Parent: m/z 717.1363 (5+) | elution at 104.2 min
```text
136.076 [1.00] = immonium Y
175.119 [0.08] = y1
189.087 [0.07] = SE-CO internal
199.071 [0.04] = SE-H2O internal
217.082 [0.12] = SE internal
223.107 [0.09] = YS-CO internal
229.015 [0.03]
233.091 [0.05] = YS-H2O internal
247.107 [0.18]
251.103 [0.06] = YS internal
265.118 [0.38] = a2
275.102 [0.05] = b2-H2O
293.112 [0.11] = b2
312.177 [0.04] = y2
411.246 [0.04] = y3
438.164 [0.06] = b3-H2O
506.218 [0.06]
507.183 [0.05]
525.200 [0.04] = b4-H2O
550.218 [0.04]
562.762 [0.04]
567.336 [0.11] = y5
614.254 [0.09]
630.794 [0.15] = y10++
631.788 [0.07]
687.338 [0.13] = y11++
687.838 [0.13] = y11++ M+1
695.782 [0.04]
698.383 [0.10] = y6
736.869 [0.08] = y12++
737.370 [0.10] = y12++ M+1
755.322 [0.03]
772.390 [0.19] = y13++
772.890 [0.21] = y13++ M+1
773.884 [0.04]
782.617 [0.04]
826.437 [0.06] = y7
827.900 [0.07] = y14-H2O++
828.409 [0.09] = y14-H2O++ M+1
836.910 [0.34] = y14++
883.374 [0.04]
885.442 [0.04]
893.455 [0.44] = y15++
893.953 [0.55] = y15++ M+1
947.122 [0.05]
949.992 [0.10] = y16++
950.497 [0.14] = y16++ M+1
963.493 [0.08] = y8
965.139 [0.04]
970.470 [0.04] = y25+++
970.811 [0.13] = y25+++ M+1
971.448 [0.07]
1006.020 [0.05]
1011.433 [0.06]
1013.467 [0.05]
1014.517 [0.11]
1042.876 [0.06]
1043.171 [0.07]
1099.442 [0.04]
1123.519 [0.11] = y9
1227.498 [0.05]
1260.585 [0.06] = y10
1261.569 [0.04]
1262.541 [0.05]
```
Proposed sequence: EYYSEADASHC[Carbamidomethyl]IQQILEAVLHC[Carbamidomethyl]HQMGVVHR selected as M+1, 80%; EYYSEADASHC[Carbamidomethyl]IQQ[Deamidated]ILEAVLHC[Carbamidomethyl]HQMGVVHR, 5%
The extra dalton could be deamidation or an isotope peak.

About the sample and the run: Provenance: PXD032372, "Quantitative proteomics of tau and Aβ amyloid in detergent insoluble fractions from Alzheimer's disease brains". The sample material stems from Homo sapiens. Recorded for this sample: material: frontal cortex; clinical group: Alzheimer's disease. Enzyme used for proteolysis: trypsin. Instrument and fragmentation method: Orbitrap Eclipse, HCD.